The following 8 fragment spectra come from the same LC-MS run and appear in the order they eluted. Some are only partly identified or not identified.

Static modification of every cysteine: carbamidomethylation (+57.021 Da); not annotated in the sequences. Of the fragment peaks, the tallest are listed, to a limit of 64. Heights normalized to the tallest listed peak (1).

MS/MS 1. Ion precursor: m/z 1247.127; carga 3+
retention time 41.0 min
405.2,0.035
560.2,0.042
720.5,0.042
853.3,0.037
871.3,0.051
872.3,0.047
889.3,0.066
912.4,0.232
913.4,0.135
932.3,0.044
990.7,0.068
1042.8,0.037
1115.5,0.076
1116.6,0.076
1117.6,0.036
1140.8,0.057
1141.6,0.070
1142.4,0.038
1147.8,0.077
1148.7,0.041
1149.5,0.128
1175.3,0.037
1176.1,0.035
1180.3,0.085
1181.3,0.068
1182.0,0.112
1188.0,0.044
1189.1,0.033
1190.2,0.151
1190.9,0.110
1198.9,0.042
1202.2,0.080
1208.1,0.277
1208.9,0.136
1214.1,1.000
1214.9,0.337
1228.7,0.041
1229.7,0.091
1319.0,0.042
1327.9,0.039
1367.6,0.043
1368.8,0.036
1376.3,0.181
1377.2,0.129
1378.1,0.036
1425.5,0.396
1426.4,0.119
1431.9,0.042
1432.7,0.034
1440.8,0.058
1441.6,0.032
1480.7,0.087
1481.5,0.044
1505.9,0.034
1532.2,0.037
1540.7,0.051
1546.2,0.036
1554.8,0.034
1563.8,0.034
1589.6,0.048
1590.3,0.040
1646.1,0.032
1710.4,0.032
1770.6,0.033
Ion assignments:
mz,ion
560.2,b5
871.3,b8-H2O
889.3,b8
912.4,y25-H2O 3+
1115.5,b10
1141.6,y22-H3PO4 2+
1180.3,y32 3+
1190.2,y22 2+
1198.9,y23-H3PO4 2+
1214.1,parent-H3PO4 3+
1425.5,y26 2+
1505.9,y28-H3PO4 2+
1554.8,y28 2+
1590.3,y29 2+
Best candidate: AETEEAEEPEEDGEDN(deam)ASGSASKHSPT(ph)EDDES(ph)AK picked at isotope +1
Match probability: 20%
Next best: AETEEAEEPEEDGEDNASGSAS(ph)KHS(ph)PTEDDESAK picked at isotope +2 (prob. 15%); AETEEAEEPEEDGEDNAS(ph)GSASKHS(ph)PTEDDESAK picked at isotope +2 (prob. 10%); AETEEAEEPEEDGEDNASGS(ph)ASKHS(ph)PTEDDESAK picked at isotope +2 (prob. 10%); anything else (prob. 45%)
Neutral mass: 3738.359 Da (M+1 peak)

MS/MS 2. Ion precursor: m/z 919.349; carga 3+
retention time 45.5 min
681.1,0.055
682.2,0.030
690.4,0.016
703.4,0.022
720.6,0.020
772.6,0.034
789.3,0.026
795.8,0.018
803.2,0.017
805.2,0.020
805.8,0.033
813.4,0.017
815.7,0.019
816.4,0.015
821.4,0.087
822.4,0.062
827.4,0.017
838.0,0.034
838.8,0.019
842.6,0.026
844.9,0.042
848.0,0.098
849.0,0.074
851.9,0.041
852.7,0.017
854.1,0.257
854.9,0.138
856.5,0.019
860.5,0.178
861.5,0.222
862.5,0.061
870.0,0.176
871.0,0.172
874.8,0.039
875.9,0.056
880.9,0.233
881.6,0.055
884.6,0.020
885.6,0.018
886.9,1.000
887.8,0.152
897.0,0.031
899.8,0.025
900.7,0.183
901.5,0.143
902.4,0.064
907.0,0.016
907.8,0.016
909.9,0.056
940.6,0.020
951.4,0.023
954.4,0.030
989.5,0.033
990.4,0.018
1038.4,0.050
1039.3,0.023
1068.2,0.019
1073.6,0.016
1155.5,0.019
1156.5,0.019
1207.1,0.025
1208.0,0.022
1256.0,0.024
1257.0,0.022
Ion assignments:
mz,ion
681.1,b6
682.2,b6 isotope
821.4,a8
844.9,b14 2+
886.9,parent-H3PO4 3+
989.5,y17-H3PO4 2+
1038.4,y17 2+
1207.1,b21-H3PO4 2+
Best candidate: DEHGLEPAS(ph)PRHS(ph)DNPS(ph)EEGEVK
Match probability: 70%
Next best: anything else (prob. 30%)
Neutral mass: 2755.025 Da

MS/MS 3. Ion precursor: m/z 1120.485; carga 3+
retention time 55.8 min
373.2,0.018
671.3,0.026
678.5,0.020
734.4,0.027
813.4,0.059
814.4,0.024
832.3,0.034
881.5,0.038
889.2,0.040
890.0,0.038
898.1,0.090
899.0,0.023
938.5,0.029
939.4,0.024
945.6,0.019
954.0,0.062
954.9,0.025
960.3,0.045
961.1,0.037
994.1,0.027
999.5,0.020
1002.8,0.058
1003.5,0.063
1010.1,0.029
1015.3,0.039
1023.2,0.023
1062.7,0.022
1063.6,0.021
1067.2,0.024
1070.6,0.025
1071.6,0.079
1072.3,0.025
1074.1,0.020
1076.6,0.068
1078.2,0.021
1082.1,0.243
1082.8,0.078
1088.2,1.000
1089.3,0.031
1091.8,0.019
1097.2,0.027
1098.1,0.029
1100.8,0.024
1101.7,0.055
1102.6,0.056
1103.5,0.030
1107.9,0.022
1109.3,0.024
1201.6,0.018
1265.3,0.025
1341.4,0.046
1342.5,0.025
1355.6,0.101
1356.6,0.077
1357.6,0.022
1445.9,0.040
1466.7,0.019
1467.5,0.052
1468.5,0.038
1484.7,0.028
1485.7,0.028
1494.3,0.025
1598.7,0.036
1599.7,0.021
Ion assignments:
mz,ion
373.2,y3
671.3,b11 2+
734.4,b13-H3PO4 2+
813.4,y7
814.4,y7 isotope
881.5,b15 2+
898.1,y16 2+
954.0,b17-H3PO4 2+
960.3,b8
1010.1,y18 2+
1082.8,y20-H3PO4 2+
1088.2,parent-H3PO4 3+
1341.4,b11
1342.5,b11 isotope
1355.6,y12
1356.6,y12 isotope
1467.5,b13-H3PO4
1468.5,b13-H3PO4 isotope
1484.7,y13
1598.7,y14
1599.7,y14 isotope
Best candidate: TEDERITN(deam)HEDGS(ph)PVNEPNETTPLTEPEK
Match probability: 90%
Formula: C135H212N37O61P
Species: Mus musculus
Neutral mass: 3358.433 Da
Stretches of unproven order: T1-N8, H9-D11, G12-S13, P14-V15, P18-T22, P23-E26, P27-K29

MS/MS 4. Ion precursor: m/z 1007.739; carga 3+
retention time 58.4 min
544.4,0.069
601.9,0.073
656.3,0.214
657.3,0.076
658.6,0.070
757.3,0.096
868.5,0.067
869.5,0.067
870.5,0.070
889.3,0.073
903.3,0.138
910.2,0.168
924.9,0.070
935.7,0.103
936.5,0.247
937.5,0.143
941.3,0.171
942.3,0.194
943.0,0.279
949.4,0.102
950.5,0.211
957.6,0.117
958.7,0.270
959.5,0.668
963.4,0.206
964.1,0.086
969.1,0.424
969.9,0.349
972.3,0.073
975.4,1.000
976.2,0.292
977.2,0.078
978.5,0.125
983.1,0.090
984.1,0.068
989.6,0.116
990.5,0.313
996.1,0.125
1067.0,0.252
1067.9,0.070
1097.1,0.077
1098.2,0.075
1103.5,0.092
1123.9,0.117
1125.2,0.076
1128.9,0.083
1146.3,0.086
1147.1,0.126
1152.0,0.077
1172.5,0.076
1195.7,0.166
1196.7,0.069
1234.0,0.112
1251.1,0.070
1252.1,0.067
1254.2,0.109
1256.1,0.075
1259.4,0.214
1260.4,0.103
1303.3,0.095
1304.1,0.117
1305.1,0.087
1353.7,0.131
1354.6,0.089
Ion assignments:
mz,ion
544.4,y10 2+
601.9,y11 2+
656.3,y6 or y17 3+
658.6,y12 2+
889.3,b9
910.2,b16 2+
975.4,parent-H3PO4 3+
1067.0,y18 2+
1123.9,y19 2+
1152.0,y20 2+
1195.7,y21 2+
1254.2,y23-H3PO4 2+
1259.4,y22 2+
1303.3,y23 2+
1353.7,y24 2+
Best candidate: SEVTSQSGLS(ph)NS(ph)S(ph)DSLDSSTRPPSVTR
Match probability: 30%
Next best: SEVTSQSGLS(ph)NSS(ph)DS(ph)LDSSTRPPSVTR (prob. 20%); SEVTSQSGLS(ph)NS(ph)SDS(ph)LDSSTRPPSVTR (prob. 20%); SEVTSQSGLSNS(ph)S(ph)DS(ph)LDSSTRPPSVTR (prob. 10%); anything else (prob. 20%)
Same sequence; the site is what is uncertain.
Species: Mus musculus
Neutral mass: 3020.195 Da

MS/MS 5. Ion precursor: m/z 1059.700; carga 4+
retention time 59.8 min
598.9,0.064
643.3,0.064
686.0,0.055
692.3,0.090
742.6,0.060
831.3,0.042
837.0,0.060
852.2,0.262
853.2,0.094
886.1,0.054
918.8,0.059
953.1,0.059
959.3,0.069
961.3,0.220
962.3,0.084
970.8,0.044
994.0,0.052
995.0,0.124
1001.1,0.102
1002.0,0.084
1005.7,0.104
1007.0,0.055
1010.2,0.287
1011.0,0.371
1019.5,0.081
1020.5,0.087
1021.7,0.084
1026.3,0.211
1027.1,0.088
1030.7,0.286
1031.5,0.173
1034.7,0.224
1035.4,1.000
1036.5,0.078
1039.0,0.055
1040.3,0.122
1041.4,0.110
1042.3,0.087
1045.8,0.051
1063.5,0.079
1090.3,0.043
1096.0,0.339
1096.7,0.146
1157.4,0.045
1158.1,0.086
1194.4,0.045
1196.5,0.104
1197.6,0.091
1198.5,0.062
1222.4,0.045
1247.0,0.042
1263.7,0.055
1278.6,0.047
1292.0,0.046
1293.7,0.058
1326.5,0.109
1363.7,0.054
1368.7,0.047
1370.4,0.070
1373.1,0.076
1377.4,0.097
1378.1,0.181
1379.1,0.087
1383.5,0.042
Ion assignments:
mz,ion
598.9,y11 2+
686.0,y13 2+
692.3,b12-H3PO4 2+
852.2,b8-H3PO4
853.2,b8-H3PO4 isotope
961.3,b17 2+ or b18-H3PO4 2+
1010.2,b18 2+
1035.4,parent-H3PO4 4+
1096.0,y31 3+
1196.5,y11
1197.6,y11 isotope
1383.5,b12-H3PO4
Best candidate: NTADHDES(ph)PPRT(ph)PTGNAPSSESDIDISSPNVSHDESIAK picked at isotope +1
Match probability: 40%
Next best: NT(ph)ADHDESPPRT(ph)PTGNAPSSESDIDISSPNVSHDESIAK picked at isotope +1 (prob. 10%); NT(ph)ADHDES(ph)PPRTPTGNAPSSESDIDISSPNVSHDESIAK picked at isotope +1 (prob. 10%); anything else (prob. 40%)
Same sequence; the site is what is uncertain.
Neutral mass: 4234.771 Da (M+1 peak)

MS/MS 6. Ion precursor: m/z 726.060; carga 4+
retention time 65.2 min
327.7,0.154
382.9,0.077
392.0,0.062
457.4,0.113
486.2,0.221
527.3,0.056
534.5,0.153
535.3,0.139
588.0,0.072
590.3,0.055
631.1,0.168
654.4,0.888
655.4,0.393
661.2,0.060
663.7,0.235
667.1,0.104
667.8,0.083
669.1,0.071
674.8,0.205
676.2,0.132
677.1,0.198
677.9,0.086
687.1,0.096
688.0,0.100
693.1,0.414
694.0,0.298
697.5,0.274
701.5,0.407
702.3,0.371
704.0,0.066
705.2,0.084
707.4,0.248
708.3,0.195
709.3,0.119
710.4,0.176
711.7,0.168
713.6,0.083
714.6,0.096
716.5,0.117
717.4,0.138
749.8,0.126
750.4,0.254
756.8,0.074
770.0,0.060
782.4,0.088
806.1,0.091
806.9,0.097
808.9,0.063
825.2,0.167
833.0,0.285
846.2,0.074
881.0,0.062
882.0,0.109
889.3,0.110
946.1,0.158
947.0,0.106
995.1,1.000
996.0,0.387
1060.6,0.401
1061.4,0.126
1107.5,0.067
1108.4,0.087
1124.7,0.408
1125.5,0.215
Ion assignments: none made
Best candidate: unassigned
Neutral mass: 2900.211 Da

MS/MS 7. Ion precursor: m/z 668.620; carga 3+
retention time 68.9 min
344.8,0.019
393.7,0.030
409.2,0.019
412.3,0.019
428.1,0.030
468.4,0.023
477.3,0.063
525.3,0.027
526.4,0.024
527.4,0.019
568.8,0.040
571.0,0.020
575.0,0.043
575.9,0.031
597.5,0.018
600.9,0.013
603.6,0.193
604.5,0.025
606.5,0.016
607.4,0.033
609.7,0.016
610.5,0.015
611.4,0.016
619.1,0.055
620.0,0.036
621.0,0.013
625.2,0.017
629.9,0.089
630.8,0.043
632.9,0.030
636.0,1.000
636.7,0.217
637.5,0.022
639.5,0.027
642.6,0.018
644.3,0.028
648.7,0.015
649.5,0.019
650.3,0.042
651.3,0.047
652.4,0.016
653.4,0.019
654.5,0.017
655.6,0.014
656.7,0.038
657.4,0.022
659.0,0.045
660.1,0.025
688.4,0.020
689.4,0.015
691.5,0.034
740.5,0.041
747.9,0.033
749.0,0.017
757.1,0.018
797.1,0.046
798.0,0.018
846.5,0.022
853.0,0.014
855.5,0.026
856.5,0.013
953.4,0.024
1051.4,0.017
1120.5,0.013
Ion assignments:
mz,ion
525.3,b5
636.0,parent-H3PO4 3+
691.5,y11-H3PO4 2+
740.5,y11 2+
747.9,y12-H3PO4 2+
846.5,y13 2+
953.4,y7
1120.5,b10-H3PO4
Best candidate: SPQVLYS(ph)PVS(ph)PLS(ph)PHR
Match probability: 90%
Formula: C80H129N22O32P3
Species: Mus musculus
Neutral mass: 2002.838 Da
Stretches of unproven order: S1-Q3, V4-L5, Y6-V9, S10-R16

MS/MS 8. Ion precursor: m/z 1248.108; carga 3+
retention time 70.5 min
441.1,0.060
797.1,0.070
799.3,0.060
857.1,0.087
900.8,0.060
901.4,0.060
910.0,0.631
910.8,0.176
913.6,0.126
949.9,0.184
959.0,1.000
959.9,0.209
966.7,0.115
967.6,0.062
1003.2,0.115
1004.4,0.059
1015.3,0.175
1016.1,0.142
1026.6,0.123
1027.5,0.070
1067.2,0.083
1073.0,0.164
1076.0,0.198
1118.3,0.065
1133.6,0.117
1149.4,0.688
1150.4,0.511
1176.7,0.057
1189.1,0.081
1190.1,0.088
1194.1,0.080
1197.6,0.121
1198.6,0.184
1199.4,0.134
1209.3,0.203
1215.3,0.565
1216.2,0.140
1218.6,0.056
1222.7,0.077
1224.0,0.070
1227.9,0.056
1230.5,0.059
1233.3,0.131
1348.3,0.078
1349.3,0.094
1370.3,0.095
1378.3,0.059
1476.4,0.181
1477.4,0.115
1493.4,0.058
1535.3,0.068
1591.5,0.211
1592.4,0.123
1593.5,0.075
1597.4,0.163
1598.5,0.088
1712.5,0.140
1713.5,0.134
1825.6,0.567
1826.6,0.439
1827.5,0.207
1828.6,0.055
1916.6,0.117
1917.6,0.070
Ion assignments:
mz,ion
799.3,b14 2+
857.1,b15 2+
901.4,y16-H2O 2+
910.0,y17-H3PO4 2+ or y16 2+
913.6,b16 2+
949.9,y17-H2O 2+
959.0,y17 2+
1003.2,y8
1004.4,y8 isotope
1015.3,y18 2+
1026.6,b18 2+
1073.0,y19 2+
1076.0,b19 2+
1118.3,y9
1133.6,b20 2+
1197.6,b22 2+
1215.3,parent-H3PO4 3+
1233.3,y10
1348.3,y11
1370.3,b25 2+
1378.3,y13-H3PO4
1476.4,y13
1477.4,y13 isotope
1493.4,y14-H3PO4
1535.3,b28 2+
1591.5,y14
1592.4,y14 isotope
1597.4,b14
1598.5,b14 isotope
1712.5,b15
1713.5,b15 isotope
1825.6,b16
1826.6,b16 isotope
1916.6,y17
1917.6,y17 isotope
Best candidate: FSEMM(ox)DHMGGDEDVDLPEVDGADDDSQDS(ph)DDEK picked at isotope +1
Match probability: 35%
Next best: FSEMMDHM(ox)GGDEDVDLPEVDGADDDS(ph)QDSDDEK picked at isotope +1 (prob. 30%); FSEM(ox)MDHMGGDEDVDLPEVDGADDDS(ph)QDSDDEK picked at isotope +1 (prob. 15%); FSEMM(ox)DHMGGDEDVDLPEVDGADDDS(ph)QDSDDEK picked at isotope +1 (prob. 10%)
Same sequence; the site is what is uncertain.
Species: Mus musculus
Neutral mass: 3741.302 Da (M+1 peak)

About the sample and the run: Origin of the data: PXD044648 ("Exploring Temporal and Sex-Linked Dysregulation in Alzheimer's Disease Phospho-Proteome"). The sample comes from Mus musculus. Global hippocampal phosphoproteome profiling of the 5XFAD familial Alzheimer's disease mouse model versus wild-type mice across three ages (three, six and nine months) with equal numbers of males and females. These runs belong to the nine-month time point. Proteins were cut into peptides with trypsin. Acquired on LTQ Orbitrap Elite with CID. Fragment tolerance: 0.5 m/z.